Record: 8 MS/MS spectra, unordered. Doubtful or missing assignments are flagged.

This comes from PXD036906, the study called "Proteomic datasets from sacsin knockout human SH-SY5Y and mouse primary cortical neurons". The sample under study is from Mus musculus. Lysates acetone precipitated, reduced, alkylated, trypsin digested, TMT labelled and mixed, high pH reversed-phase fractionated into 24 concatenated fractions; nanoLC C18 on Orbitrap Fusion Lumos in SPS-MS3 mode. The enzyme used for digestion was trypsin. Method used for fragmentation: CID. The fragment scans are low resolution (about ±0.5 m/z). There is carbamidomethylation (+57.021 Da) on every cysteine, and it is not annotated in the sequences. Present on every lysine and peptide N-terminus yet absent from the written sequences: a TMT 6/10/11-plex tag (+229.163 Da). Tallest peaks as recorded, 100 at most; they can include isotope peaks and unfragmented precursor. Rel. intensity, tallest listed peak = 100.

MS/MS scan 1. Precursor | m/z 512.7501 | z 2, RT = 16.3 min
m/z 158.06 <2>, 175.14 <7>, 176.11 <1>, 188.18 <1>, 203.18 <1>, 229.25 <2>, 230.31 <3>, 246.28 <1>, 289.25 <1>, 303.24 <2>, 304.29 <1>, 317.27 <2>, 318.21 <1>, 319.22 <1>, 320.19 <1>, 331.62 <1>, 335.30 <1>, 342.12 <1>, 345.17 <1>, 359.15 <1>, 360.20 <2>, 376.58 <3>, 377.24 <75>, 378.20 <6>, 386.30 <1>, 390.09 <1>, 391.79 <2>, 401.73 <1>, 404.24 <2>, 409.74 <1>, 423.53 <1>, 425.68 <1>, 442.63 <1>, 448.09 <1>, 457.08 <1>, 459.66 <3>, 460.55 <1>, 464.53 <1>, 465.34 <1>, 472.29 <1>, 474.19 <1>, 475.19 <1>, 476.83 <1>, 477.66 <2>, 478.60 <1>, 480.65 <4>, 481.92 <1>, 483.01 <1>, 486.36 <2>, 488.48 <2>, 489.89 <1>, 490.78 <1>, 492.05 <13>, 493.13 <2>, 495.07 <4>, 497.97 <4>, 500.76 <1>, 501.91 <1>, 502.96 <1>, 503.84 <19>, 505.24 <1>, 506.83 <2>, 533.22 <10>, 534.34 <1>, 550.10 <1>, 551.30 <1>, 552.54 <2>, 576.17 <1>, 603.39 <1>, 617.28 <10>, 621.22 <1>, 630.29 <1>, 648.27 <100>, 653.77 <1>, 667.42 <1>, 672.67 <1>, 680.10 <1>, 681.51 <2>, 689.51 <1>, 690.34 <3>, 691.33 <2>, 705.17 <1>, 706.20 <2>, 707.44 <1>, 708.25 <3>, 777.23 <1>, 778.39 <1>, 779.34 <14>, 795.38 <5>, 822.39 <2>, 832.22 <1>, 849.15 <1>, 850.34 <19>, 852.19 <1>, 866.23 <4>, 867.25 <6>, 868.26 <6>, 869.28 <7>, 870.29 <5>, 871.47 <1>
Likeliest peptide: SSEDMAR - confident, 99%
Matched intensity: 67%
What each peak is:
175.14 → y1
377.24 → y3
378.20 → y3 isotope
492.05 → y4
493.13 → y4 isotope
503.84 → precursor-H2O++
533.22 → b3
534.34 → b3 isotope
648.27 → b4
690.34 → y6-H2O
691.33 → y6-H2O isotope
708.25 → y6
779.34 → b5
822.39 → a6
850.34 → b6

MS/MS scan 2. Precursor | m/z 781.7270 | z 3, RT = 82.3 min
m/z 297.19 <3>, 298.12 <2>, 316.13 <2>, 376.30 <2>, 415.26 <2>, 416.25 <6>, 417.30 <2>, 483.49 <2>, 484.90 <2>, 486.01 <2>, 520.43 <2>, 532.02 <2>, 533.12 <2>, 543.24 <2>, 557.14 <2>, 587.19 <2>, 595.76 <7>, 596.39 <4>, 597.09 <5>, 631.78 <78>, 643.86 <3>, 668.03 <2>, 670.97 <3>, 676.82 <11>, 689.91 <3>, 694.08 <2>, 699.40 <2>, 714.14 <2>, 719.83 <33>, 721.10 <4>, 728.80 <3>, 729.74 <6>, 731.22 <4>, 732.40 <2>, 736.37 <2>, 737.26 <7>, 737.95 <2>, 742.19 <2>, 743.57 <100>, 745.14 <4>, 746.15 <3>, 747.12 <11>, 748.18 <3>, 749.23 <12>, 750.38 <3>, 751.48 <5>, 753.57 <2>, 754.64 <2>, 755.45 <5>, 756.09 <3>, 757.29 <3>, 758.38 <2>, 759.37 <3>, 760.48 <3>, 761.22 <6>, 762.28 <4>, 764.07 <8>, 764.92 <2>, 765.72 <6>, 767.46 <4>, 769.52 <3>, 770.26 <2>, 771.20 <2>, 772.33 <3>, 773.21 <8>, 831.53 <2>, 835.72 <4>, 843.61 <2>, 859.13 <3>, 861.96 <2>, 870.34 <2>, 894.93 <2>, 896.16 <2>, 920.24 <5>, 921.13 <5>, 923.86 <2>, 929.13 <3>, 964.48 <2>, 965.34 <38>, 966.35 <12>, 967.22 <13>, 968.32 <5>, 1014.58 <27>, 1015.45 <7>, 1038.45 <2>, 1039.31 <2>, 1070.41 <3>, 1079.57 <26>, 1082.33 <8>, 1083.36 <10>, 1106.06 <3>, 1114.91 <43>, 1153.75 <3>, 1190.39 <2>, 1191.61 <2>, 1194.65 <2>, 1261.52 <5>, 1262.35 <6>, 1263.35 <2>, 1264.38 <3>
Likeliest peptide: ADPPPEEPQAPQAQTAAVEAP - fairly confident, 90%
Matched intensity: 47%
What each peak is:
316.13 → y3
415.26 → y4
416.25 → b2
417.30 → b2 isotope
631.78 → b10++
743.57 → b12++
965.34 → b7
966.35 → b7 isotope
1014.58 → b18++
1082.33 → y11
1114.91 → b20++
1190.39 → b9
1261.52 → b10

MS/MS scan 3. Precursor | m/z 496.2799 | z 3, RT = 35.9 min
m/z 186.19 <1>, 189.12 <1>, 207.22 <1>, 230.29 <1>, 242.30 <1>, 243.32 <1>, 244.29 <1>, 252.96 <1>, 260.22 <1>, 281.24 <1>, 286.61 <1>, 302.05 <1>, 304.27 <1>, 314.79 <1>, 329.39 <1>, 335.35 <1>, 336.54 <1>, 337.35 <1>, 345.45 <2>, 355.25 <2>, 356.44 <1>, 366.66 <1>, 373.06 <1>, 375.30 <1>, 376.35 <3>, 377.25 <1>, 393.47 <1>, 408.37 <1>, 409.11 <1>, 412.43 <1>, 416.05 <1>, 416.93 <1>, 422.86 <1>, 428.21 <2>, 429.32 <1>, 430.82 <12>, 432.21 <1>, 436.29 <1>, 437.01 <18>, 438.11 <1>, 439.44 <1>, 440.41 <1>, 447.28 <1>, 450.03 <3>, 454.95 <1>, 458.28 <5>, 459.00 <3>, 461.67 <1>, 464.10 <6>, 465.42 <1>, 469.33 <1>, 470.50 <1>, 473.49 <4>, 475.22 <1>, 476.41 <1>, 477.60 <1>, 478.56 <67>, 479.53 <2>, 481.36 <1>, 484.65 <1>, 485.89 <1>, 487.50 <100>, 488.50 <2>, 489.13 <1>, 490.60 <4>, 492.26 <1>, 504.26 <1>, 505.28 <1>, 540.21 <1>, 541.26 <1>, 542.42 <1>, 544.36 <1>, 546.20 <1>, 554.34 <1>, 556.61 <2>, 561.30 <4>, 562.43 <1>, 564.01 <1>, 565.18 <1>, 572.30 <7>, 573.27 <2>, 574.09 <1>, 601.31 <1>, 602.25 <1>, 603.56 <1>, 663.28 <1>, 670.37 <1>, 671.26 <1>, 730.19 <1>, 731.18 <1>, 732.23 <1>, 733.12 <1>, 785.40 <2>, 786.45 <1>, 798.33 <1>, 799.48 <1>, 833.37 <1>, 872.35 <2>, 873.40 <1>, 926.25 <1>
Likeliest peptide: NEVPEQGQK - confident, 99%
Matched intensity: 7%
What each peak is:
345.45 → y4++
376.35 → y1
377.25 → y1 isotope
458.28 → y6++
490.60 → precursor-H2O+++
561.30 → y3
562.43 → y3 isotope

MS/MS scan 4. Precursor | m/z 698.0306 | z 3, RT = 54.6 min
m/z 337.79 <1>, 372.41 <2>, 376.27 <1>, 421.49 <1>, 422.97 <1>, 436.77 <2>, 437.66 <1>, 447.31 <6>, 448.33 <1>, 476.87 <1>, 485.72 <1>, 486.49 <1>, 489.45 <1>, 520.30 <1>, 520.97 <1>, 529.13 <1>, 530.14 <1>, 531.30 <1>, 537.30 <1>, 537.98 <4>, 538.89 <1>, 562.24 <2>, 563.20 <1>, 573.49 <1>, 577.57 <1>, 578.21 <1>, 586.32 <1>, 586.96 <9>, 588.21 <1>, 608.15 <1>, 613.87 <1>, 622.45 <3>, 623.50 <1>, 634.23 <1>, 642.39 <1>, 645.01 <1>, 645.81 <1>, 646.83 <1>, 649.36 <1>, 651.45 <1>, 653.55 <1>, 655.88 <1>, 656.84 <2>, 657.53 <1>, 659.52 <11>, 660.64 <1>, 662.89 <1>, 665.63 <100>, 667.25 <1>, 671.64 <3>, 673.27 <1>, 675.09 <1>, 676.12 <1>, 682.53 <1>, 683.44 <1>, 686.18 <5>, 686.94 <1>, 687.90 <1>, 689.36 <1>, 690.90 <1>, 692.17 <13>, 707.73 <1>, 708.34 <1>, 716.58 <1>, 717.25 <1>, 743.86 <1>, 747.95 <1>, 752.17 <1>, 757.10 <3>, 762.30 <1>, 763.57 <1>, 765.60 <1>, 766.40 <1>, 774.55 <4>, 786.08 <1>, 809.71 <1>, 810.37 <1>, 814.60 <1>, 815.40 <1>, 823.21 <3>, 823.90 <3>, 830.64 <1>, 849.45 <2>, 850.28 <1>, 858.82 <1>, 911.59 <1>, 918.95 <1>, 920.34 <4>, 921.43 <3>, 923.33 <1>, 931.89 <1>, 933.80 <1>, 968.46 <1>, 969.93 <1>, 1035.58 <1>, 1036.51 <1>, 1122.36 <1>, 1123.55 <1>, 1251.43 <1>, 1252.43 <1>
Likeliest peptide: S[+79.9663]KSESDASSLDAK - leaning, 65% or SKS[+79.9663]ESDASSLDAK - doubtful, 35%
What each peak is, assuming the first:
436.77 → b4-H3PO4++
447.31 → y2
448.33 → y2 isotope
537.98 → b6-H3PO4++
562.24 → y3
563.20 → y3 isotope
586.96 → b6++
622.45 → b7++
665.63 → precursor-H3PO4+++
692.17 → precursor-H2O+++
757.10 → b10-H2O++
774.55 → b11-H3PO4++
920.34 → y7
921.43 → y7 isotope

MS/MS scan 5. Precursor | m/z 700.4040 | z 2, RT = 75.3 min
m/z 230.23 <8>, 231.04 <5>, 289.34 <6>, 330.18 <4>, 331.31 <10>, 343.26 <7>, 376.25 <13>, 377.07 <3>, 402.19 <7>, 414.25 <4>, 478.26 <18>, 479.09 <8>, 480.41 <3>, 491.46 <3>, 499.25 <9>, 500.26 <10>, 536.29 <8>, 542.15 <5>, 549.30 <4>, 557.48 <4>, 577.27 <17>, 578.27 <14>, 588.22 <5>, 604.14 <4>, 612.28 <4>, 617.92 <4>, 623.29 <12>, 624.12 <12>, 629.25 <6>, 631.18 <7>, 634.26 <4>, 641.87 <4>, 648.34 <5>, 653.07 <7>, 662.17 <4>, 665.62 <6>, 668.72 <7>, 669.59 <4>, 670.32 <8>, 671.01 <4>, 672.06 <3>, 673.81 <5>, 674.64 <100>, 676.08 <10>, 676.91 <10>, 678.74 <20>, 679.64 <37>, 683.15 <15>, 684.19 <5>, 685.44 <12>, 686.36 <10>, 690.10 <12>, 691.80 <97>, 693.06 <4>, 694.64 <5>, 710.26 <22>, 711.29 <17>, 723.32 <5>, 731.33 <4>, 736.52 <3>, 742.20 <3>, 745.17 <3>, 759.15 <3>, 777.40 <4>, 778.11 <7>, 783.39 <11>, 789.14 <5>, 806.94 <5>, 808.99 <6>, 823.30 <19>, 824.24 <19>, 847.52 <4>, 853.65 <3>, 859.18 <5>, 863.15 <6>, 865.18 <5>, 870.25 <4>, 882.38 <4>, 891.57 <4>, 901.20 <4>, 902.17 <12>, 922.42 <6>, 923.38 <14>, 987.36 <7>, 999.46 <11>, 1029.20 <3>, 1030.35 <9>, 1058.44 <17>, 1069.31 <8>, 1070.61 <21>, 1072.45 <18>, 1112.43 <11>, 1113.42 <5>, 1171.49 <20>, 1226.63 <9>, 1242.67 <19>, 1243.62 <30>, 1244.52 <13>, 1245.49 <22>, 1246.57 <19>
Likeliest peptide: TFVLSSCK - confident, 99%
Matched intensity: 22%
What each peak is:
331.31 → b1
376.25 → y1
377.07 → y1 isotope
478.26 → b2
536.29 → y2
549.30 → a3
577.27 → b3
623.29 → y3
691.80 → precursor-H2O++
710.26 → y4
777.40 → b5
823.30 → y5
922.42 → y6

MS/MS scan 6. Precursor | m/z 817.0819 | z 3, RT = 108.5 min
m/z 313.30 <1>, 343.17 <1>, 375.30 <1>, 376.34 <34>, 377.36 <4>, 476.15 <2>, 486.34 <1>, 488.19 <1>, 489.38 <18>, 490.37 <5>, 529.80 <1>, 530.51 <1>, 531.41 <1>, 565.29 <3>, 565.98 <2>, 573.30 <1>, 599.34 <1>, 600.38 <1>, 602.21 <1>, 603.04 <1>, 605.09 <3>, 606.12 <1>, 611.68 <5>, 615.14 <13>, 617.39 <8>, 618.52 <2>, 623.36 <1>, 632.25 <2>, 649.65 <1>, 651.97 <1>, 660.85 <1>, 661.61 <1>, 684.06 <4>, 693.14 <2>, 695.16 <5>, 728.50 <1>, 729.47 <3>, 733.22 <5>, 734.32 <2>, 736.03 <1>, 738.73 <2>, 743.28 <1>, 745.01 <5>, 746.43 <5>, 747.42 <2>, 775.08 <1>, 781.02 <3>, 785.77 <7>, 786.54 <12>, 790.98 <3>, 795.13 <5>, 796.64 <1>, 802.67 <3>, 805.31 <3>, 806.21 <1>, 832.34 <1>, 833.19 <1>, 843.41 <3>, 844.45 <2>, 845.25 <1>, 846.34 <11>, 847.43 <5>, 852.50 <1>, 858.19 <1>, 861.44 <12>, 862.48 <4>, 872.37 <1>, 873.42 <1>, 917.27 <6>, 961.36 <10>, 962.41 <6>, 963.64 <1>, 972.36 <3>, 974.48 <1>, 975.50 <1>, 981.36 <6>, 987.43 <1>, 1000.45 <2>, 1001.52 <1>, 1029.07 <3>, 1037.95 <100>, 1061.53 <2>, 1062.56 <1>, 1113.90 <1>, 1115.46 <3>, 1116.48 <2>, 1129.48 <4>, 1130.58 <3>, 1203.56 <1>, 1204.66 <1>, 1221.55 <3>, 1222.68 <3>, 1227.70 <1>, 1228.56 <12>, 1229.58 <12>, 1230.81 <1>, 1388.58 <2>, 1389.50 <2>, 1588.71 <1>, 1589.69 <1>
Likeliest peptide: SWEDVDPAVCSLDEQLK - confident, 99%
Matched intensity: 66%
What each peak is:
376.34 → y1
377.36 → y1 isotope
489.38 → y2
490.37 → y2 isotope
565.29 → b8++
615.14 → b9++
617.39 → y3
618.52 → y3 isotope
745.01 → y11++
746.43 → y4
802.67 → y12++
846.34 → b5
847.43 → b5 isotope
861.44 → y5
862.48 → y5 isotope
961.36 → b6
962.41 → b6 isotope
1037.95 → b16++
1061.53 → y7
1062.56 → y7 isotope
1129.48 → b8
1130.58 → b8 isotope
1221.55 → y8
1228.56 → b9
1229.58 → b9 isotope

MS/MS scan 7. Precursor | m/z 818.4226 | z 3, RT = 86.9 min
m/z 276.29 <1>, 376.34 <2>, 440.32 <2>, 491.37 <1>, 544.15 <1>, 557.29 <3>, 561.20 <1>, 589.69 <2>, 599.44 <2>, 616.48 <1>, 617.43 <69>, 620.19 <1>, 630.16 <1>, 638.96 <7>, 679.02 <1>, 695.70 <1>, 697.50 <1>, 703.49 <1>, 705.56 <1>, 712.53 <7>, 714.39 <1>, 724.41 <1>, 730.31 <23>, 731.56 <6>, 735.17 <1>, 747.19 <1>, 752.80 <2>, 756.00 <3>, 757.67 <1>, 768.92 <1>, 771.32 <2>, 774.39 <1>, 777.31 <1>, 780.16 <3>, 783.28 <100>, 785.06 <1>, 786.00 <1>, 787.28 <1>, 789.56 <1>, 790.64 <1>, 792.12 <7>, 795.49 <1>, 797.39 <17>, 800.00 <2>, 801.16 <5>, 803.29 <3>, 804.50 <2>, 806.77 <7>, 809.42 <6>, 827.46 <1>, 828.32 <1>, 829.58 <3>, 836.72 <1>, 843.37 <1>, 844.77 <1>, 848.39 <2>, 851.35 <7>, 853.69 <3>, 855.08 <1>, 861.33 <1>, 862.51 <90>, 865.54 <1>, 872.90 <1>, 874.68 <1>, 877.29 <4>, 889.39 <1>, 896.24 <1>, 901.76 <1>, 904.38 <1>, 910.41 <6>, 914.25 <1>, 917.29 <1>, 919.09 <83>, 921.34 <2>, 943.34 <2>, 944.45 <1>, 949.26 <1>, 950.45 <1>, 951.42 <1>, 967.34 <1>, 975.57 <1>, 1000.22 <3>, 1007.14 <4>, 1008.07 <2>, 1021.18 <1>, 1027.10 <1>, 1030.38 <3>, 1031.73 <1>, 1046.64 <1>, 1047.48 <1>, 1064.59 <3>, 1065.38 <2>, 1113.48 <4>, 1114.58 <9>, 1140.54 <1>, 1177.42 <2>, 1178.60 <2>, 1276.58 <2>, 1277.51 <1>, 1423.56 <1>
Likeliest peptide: VSQGLNGDLYFSNVLPEDTR - confident, 99%
Matched intensity: 50%
What each peak is:
617.43 → y5
638.96 → b10++
730.31 → y6
756.00 → b12++
829.58 → y7
862.51 → b14++
919.09 → b15++
1030.38 → y9
1113.48 → b9
1276.58 → b10
1277.51 → b10 isotope

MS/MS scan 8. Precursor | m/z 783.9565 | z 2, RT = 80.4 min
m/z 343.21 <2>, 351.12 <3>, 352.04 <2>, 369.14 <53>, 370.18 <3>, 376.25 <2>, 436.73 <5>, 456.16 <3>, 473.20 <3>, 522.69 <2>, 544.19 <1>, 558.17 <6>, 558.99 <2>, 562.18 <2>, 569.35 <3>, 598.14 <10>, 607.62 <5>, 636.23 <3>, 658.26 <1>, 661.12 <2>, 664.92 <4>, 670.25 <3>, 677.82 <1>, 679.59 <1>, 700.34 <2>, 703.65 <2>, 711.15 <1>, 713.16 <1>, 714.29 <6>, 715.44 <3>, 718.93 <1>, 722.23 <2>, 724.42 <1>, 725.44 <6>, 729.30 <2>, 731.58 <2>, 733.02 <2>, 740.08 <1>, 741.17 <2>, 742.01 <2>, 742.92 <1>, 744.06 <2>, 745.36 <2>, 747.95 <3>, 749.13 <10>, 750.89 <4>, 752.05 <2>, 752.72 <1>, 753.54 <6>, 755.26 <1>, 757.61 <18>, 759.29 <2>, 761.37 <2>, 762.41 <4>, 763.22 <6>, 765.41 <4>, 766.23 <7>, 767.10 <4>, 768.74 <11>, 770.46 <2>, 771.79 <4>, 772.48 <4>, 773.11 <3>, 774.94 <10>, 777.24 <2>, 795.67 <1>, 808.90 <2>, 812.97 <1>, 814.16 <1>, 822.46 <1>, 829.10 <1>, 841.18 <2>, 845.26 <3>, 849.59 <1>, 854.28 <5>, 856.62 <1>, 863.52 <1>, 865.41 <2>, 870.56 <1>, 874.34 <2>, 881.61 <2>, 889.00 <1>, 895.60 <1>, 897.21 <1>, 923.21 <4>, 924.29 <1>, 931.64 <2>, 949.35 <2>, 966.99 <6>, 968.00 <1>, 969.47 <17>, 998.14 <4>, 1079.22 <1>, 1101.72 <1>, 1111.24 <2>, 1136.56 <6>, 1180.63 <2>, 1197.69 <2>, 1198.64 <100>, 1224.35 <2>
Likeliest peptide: LILTALDGGDPPR - confident, 99%
Matched intensity: 44%
What each peak is:
351.12 → y3-H2O
369.14 → y3
370.18 → y3 isotope
456.16 → b2
569.35 → b3
598.14 → y6
670.25 → b4
774.94 → precursor-H2O++
969.47 → b7
1198.64 → b10